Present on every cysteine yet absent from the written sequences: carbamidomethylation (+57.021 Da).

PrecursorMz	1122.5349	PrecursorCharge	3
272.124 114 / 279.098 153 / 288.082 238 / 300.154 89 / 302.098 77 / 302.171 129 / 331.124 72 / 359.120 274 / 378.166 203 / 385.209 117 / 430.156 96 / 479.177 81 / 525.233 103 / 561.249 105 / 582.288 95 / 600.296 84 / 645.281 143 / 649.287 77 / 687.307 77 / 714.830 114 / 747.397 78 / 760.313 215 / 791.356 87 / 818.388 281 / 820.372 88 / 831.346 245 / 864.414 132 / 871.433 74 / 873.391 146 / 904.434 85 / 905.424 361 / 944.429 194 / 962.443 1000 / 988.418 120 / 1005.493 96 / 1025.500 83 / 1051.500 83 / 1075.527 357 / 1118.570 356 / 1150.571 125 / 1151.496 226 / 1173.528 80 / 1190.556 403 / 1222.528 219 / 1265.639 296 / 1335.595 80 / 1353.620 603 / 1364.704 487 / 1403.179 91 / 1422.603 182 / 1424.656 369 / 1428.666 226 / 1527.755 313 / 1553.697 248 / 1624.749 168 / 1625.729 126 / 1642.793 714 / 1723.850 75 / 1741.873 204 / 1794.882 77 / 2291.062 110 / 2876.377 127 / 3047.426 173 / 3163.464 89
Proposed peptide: TISTGSASDGKIFVYDVAEAYDIGSKEAGDDAL
Match probability: 99%
Mods: none
Theoretical neutral mass: 3364.5834 Da
Precursor mass error: -0.2 ppm
Intensity explained: 76%
Taxon: Nitrososphaera viennensis
Fragment ions:
272.124 114 = int(AEA) / 279.098 153 = int(YD) / 288.082 238 = int(GDD) / 300.154 89 = y3-H2O / 302.098 77 = int(DDA) / 302.171 129 = b3 / 331.124 72 = int(ASDG) / 359.120 274 = int(AGDD) / 378.166 203 = int(VYD) / 385.209 117 = b4-H2O / 430.156 96 = unknown / 479.177 81 = int(EAYD) / 525.233 103 = int(FVYD) / 561.249 105 = y6 / 582.288 95 = unknown / 600.296 84 = b7-H2O / 645.281 143 = unknown / 649.287 77 = unknown / 687.307 77 = unknown / 714.830 114 = unknown / 747.397 78 = unknown / 760.313 215 = unknown / 791.356 87 = unknown / 818.388 281 = y8 / 820.372 88 = b9 / 831.346 245 = unknown / 864.414 132 = unknown / 871.433 74 = b17^2+ / 873.391 146 = unknown / 904.434 85 = unknown / 905.424 361 = y9 / 944.429 194 = y10-H2O / 962.443 1000 = y10 / 988.418 120 = unknown / 1005.493 96 = b11 / 1025.500 83 = unknown / 1051.500 83 = unknown / 1075.527 357 = y11 / 1118.570 356 = b12 / 1150.571 125 = unknown / 1151.496 226 = unknown / 1173.528 80 = y12-NH3 / 1190.556 403 = y12 / 1222.528 219 = unknown / 1265.639 296 = b13 / 1335.595 80 = y13-H2O / 1353.620 603 = y13 / 1364.704 487 = b14 / 1403.179 91 = b27^2+ / 1422.603 182 = unknown / 1424.656 369 = y14 / 1428.666 226 = unknown / 1527.755 313 = b15 / 1553.697 248 = y15 / 1624.749 168 = y16 / 1625.729 126 = unknown / 1642.793 714 = b16 / 1723.850 75 = b17-H2O / 1741.873 204 = b17 / 1794.882 77 = b18-H2O / 2291.062 110 = b22 / 2876.377 127 = b28 / 3047.426 173 = y30-NH3 / 3163.464 89 = b31

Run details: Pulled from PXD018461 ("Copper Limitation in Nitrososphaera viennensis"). Sample from Nitrososphaera viennensis EN76. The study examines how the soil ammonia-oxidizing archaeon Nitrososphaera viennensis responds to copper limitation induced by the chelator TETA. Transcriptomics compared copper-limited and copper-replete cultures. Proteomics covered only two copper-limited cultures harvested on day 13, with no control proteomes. Experimental condition: strain: EN76; material: cells; treatment: copper limitation (TETA chelator); time: 13 days; extract: TRIzol protein extract. The peptides result from digestion with trypsin. Recorded on Q Exactive Plus. Fragment peaks have been charge-reduced to 1+ wherever their charge could be determined.